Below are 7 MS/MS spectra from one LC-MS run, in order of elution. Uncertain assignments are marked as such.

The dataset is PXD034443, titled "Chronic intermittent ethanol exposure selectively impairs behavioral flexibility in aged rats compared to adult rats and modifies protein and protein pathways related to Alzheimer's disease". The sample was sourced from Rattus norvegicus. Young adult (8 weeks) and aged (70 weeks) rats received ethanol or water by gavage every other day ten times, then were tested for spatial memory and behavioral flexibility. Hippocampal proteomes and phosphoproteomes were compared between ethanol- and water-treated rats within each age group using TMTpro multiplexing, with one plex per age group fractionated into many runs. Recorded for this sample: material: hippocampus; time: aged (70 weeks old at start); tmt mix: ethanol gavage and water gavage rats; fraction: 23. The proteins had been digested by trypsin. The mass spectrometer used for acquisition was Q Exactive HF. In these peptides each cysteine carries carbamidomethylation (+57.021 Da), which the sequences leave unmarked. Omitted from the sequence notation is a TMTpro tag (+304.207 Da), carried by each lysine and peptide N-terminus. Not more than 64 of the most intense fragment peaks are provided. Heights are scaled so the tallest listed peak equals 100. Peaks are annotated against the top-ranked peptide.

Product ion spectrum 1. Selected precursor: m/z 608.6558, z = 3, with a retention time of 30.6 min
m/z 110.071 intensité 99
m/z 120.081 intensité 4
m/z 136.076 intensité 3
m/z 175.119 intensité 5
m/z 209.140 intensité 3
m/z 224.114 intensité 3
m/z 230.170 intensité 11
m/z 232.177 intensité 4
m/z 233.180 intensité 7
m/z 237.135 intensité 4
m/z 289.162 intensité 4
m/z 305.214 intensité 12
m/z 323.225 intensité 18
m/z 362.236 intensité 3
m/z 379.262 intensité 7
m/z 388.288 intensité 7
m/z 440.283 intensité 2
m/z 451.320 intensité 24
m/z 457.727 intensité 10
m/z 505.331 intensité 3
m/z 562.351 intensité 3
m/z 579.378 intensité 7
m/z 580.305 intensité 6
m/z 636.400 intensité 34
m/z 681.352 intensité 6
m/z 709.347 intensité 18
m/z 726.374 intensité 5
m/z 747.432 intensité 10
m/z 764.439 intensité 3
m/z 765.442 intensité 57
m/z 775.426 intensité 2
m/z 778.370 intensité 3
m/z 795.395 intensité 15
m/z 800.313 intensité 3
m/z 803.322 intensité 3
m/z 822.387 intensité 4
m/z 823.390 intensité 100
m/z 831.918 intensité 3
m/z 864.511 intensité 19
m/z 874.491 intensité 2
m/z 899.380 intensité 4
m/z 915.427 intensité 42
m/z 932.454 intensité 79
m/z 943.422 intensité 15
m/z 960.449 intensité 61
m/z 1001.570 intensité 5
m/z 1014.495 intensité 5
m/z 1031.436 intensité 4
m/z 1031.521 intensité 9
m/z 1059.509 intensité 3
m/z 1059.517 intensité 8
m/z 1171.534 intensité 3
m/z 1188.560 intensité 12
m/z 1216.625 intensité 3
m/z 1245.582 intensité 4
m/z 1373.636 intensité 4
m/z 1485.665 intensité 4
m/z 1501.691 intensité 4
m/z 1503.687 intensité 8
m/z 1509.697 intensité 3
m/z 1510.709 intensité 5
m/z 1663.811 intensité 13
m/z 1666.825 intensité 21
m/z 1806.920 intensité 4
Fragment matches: {"451.32": "y1+ +K", "579.38": "y2+ +Q", "636.40": "y3+ +G", "765.44": "y4+ +E", "864.51": "y5+ +V", "1001.57": "y6+ +H", "362.24": "b1+ +G", "580.31": "b2+ +W(+31.99)", "709.35": "b3+ +E", "823.39": "b4+ +N", "960.45": "b5+ +H", "1059.52": "b6+ +V", "1188.56": "b7+ +E", "1245.58": "b8+ +G", "1373.64": "b9+ +Q", "562.35": "y2-NH3+", "747.43": "y4-H2O+", "943.42": "b5-NH3+", "1171.53": "b7-NH3+", "681.35": "a3+", "795.40": "a4+", "932.45": "a5+", "1031.52": "a6+", "209.14": "internal HV-CO", "237.14": "internal HV", "110.07": "immonium H", "305.21": "intact tag"}
Best hit: GW(+31.99)ENHVEGQK, 90%
Modifications: dioxidation on W2 | Theoretical neutral mass: 1822.9459 Da

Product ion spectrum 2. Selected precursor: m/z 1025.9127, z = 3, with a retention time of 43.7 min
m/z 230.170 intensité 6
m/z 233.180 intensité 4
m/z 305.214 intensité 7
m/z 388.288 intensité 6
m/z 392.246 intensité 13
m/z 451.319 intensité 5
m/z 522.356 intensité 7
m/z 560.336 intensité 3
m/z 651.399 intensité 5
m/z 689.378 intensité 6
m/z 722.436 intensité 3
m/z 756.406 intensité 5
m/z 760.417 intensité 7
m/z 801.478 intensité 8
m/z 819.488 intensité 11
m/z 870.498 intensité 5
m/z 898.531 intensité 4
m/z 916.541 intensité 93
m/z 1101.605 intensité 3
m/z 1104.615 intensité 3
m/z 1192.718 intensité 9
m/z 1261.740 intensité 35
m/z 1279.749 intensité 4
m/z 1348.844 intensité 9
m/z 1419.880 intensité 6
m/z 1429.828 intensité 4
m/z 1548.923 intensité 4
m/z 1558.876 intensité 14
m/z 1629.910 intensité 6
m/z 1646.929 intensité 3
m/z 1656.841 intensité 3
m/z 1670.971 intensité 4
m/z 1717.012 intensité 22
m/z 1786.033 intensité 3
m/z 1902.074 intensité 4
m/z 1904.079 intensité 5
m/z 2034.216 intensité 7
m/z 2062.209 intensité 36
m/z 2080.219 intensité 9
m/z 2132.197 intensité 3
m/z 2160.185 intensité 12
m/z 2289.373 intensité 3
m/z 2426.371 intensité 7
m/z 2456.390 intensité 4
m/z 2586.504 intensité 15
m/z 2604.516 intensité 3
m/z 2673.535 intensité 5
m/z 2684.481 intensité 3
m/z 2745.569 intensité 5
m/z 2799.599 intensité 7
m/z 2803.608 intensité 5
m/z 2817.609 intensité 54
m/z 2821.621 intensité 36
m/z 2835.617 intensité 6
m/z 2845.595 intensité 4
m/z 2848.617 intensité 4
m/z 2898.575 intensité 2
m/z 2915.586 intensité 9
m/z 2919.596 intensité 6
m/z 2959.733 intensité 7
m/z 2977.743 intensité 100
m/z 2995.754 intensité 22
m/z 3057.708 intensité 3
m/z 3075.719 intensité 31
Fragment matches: {"451.32": "y1+ +K", "522.36": "y2+ +A", "651.40": "y3+ +E", "722.44": "y4+ +A", "819.49": "y5+ +P", "916.54": "y6+ +P", "1348.84": "y7+ +K", "1419.88": "y8+ +A", "1548.92": "y9+ +E", "1717.01": "y11+ +PA", "2684.48": "y17+", "392.25": "b1+ +S", "560.34": "b3+ +PA", "689.38": "b4+ +E", "760.42": "b5+ +A", "1192.72": "b6+ +K", "1656.84": "b10+", "2160.19": "b12+ +AK", "801.48": "y5-H2O+", "898.53": "y6-H2O+", "1786.03": "y12-H3PO4+", "2289.37": "y14-H3PO4+", "2586.50": "y17-H3PO4+", "1261.74": "b7-H3PO4+", "1429.83": "b9-H3PO4+", "1558.88": "b10-H3PO4+", "1629.91": "b11-H3PO4+", "2062.21": "b12-H3PO4+", "2456.39": "b16-H3PO4+", "2132.20": "a12+", "3075.72": "precursor+", "305.21": "intact tag"}
Best hit: SPAEAKS(+79.97)PAEAKPPAEAK, 99%
Modifications: phosphorylation on S7 | Theoretical neutral mass: 3074.7159 Da | Source protein: Neurofilament heavy polypeptide (Nefh, P16884) | Taxon: Rattus norvegicus

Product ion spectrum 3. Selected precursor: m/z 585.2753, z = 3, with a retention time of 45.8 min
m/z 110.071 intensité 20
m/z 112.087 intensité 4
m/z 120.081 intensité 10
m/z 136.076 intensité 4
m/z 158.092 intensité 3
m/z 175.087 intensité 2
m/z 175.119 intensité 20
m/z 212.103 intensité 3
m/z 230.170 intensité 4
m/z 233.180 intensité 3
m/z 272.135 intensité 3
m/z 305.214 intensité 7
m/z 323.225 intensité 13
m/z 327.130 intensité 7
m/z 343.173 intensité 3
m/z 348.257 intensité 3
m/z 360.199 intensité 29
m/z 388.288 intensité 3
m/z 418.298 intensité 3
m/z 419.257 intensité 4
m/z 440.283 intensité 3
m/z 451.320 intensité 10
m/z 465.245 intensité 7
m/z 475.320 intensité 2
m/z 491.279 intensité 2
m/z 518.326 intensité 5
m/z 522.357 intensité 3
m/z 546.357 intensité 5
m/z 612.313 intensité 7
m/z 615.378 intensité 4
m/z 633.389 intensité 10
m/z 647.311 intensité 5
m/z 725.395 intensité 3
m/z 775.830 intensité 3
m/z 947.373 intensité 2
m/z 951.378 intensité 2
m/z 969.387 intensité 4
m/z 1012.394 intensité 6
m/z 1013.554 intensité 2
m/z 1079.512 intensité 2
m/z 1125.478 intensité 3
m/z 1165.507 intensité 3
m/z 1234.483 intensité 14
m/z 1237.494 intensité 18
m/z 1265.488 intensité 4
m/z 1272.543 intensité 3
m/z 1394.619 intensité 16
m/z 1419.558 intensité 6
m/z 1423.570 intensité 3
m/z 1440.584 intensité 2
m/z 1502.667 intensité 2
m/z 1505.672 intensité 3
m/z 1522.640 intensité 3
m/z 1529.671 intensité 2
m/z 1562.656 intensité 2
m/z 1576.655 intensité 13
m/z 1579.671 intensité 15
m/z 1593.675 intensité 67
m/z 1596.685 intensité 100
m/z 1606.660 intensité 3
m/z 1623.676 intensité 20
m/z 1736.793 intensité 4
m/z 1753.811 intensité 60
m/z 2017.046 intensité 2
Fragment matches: {"175.12": "y1+ +R", "360.20": "y3+ +AN", "647.31": "y6+ +TAD", "465.25": "b1+ +C", "612.31": "b2+ +F", "725.40": "b3+ +L", "1394.62": "b10+", "158.09": "y1-NH3+", "272.14": "y2-NH3+", "343.17": "y3-NH3+", "1012.39": "y10-NH3+", "1125.48": "y11-NH3+", "1272.54": "y12-NH3+", "1753.81": "precursor+", "112.09": "immonium R-NH3", "120.08": "immonium F", "305.21": "intact tag"}
Best hit: CFLGSSETADANR, carrying a sodium ion in place of a proton (+21.982 Da) at an undetermined site, 90%

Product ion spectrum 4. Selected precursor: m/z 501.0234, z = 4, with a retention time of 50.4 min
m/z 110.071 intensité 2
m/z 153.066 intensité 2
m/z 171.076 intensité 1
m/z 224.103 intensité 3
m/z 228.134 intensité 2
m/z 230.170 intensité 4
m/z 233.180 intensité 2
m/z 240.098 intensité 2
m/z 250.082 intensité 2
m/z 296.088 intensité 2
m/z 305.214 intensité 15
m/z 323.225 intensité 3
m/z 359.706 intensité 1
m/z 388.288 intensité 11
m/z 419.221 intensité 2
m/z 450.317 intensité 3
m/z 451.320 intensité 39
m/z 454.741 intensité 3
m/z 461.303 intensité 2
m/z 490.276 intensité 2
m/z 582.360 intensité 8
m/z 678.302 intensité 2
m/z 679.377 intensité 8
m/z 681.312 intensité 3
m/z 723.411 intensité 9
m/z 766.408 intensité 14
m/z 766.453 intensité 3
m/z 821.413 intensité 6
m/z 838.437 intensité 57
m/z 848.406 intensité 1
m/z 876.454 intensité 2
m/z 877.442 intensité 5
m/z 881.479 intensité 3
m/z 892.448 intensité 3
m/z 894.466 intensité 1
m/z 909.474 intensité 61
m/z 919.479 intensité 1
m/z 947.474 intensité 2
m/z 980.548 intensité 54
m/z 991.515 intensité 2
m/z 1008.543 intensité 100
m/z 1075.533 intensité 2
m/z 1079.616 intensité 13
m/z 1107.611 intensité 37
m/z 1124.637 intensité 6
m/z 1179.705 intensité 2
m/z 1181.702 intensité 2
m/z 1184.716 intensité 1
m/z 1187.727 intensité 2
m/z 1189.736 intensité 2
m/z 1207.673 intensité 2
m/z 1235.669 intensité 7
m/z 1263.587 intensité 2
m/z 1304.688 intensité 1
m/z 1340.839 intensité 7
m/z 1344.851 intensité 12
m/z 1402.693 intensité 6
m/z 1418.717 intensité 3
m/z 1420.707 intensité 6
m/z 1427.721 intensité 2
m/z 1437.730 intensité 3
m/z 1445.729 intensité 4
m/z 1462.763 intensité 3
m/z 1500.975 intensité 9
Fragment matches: {"451.32": "y1+ +K", "582.36": "y2+ +M", "679.38": "y3+ +D(-18.01)", "766.41": "y4+ +S", "894.47": "y5+ +Q", "723.41": "b3+ +RFD", "838.44": "b4+ +D", "909.47": "b5+ +A", "1008.54": "b6+ +V", "1107.61": "b7+ +V", "1235.67": "b8+ +Q", "876.45": "y5-H2O+", "877.44": "y5-NH3+", "821.41": "b4-NH3+", "892.45": "b5-NH3+", "991.52": "b6-NH3+", "1304.69": "b9-H2O+", "1402.69": "b10-NH3+", "881.48": "a5+", "980.55": "a6+", "1079.62": "a7+", "1207.67": "a8+", "228.13": "internal VQ", "305.21": "intact tag"}
Best hit: RFDDAVVQSD(-18.01)MK, 70%; or RFDDAVVQS(-18.01)DMK, 20%
Too few site-determining ions to place the modification firmly.

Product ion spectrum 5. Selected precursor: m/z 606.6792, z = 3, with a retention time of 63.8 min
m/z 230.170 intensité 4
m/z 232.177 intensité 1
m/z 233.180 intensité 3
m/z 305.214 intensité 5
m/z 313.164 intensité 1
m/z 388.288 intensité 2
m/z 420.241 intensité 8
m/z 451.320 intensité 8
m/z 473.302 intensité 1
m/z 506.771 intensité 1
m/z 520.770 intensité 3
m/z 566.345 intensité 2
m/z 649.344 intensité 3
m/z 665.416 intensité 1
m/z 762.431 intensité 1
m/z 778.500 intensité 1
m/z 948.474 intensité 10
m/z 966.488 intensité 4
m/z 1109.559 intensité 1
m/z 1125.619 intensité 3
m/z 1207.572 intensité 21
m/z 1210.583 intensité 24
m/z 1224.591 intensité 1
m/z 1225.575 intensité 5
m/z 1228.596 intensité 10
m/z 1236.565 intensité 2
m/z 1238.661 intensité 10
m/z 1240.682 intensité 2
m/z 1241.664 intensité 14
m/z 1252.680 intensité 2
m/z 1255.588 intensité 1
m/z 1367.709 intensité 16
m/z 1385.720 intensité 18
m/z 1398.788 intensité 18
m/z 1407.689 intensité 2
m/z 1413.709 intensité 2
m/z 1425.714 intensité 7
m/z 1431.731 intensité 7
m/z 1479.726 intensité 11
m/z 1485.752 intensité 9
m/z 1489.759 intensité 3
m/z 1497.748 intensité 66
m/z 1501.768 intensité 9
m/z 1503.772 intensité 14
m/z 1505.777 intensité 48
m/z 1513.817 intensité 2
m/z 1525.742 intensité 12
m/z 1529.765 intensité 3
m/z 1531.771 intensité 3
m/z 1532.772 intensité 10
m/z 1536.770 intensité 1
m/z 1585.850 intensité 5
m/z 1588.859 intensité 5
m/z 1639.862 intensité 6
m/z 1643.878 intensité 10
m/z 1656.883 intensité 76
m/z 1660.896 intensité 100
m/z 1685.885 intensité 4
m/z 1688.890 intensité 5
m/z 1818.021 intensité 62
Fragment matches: nothing assigned
Best hit: none found

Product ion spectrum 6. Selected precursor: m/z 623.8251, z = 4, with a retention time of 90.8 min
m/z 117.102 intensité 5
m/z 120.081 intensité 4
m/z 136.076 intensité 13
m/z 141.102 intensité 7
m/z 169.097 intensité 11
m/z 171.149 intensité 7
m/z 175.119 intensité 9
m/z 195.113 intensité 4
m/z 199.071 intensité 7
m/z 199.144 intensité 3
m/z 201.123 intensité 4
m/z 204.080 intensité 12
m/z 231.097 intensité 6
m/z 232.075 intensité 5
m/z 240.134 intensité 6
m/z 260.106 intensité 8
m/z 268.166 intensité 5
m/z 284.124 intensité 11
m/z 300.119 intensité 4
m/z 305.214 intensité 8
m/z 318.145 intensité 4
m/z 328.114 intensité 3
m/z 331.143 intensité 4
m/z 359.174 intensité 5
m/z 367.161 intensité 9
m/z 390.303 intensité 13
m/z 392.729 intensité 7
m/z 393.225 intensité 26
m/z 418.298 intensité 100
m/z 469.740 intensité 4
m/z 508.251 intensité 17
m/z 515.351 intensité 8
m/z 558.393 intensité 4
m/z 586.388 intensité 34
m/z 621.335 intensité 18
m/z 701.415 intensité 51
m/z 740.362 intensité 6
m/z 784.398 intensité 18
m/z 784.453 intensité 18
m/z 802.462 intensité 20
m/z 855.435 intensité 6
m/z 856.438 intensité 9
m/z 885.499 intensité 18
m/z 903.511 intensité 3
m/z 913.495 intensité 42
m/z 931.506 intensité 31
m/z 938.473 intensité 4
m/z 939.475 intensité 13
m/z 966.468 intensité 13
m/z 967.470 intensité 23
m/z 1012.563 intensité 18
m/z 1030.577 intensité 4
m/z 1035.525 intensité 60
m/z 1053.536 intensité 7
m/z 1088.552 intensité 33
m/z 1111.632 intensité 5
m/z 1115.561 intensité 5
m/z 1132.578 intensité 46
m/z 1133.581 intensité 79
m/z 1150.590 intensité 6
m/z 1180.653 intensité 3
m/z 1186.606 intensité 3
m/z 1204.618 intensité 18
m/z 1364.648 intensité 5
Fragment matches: nothing assigned
Best hit: no peptide assigned

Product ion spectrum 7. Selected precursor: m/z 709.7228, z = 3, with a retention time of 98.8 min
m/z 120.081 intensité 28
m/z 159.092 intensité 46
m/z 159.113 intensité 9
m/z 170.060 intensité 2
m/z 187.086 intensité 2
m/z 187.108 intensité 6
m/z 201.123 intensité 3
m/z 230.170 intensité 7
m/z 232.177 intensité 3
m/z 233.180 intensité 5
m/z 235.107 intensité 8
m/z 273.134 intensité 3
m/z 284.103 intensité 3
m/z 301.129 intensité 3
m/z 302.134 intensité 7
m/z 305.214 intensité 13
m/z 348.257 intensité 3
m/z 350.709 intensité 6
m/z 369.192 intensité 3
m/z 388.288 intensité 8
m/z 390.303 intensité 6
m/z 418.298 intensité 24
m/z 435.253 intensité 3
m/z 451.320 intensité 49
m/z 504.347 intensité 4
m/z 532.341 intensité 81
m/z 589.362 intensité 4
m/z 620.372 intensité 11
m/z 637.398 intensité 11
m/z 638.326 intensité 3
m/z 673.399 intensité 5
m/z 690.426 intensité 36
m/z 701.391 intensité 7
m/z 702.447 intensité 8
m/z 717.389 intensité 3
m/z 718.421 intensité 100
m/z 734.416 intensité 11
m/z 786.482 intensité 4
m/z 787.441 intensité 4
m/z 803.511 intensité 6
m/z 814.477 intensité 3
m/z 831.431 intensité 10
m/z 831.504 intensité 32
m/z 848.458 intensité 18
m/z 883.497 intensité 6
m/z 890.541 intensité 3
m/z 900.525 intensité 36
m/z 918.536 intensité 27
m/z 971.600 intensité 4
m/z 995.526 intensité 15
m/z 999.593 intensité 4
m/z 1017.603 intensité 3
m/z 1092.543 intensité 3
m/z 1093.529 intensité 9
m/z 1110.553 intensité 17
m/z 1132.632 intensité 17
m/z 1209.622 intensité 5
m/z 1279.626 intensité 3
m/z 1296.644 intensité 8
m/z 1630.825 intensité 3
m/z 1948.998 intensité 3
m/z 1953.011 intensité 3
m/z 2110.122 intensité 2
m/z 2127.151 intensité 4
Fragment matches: {"451.32": "y1+ +K", "637.40": "y2+ +W", "734.42": "y3+ +N(-17.03)", "848.46": "y4+ +N", "995.53": "y5+ +F", "1110.55": "y6+ +D", "1209.62": "y7+ +V", "1296.64": "y8+ +S", "418.30": "b1+ +L", "532.34": "b2+ +N", "718.42": "b3+ +W", "831.50": "b4+ +L", "918.54": "b5+ +S", "1017.60": "b6+ +V", "1132.63": "b7+ +D", "620.37": "y2-NH3+", "717.39": "y3-NH3+", "831.43": "y4-NH3+", "1092.54": "y6-H2O+", "1093.53": "y6-NH3+", "1279.63": "y8-NH3+", "701.39": "b3-NH3+", "814.48": "b4-NH3+", "900.53": "b5-H2O+", "999.59": "b6-H2O+", "390.30": "a1+", "504.35": "a2+", "690.43": "a3+", "803.51": "a4+", "890.54": "a5+", "2127.15": "precursor+", "159.11": "internal SV-CO", "187.11": "internal SV", "201.12": "internal LS", "273.13": "internal NW-CO", "284.10": "internal N(-17.03)W", "301.13": "internal NW", "302.13": "internal SVD", "120.08": "immonium F", "159.09": "immonium W", "305.21": "intact tag"}
Best hit: LNWLSVDFNN(-17.03)WK, 75%